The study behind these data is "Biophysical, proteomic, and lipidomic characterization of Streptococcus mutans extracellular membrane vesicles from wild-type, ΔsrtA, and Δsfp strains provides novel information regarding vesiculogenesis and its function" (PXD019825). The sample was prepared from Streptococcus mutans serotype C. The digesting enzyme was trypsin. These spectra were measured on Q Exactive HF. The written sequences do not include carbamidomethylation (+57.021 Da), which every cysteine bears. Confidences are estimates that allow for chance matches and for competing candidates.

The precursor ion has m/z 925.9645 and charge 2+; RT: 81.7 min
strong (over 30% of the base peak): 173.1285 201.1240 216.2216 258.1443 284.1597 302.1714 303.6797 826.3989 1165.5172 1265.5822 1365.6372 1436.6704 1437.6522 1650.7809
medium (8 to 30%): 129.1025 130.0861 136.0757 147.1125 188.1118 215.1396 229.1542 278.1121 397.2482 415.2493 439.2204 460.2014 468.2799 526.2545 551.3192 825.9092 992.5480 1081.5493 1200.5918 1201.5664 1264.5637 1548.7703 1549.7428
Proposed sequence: none found
Observed mass: 1849.914 Da